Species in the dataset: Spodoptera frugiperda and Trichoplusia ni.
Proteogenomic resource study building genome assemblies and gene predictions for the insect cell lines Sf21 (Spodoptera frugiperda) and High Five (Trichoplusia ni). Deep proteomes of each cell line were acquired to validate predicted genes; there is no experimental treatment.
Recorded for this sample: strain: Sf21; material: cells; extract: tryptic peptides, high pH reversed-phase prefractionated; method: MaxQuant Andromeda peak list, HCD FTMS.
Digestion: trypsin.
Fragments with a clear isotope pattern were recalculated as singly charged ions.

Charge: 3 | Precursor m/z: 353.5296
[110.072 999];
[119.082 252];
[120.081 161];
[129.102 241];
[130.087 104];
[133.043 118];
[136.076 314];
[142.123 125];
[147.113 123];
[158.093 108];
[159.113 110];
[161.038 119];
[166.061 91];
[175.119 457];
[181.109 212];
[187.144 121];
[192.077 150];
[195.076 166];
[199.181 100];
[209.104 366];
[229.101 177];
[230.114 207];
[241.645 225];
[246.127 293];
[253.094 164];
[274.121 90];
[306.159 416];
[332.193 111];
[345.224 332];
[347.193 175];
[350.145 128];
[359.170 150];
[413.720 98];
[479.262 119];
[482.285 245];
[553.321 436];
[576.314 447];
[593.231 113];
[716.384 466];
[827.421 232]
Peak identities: 110.072 [imm(H)] | 136.076 [imm(Y)] | 158.093 [y(1)-NH3] | 175.119 [y(1)] | 181.109 [internal AH-CO] | 187.144 [a(2)] | 209.104 [internal AH] | 230.114 [internal TQ] | 241.645 [y(4)^2] | 345.224 [y(3)] | 482.285 [y(4)] | 553.321 [y(5)] | 716.384 [y(6)] | 827.421 [y(7)-NH3]
Rank 1: LTQYAHGIR 0.99
Modifications: none | Elemental formula: C47H75N15O13 | Matched intensity: 52% | Precursor neutral mass: 1057.567 Da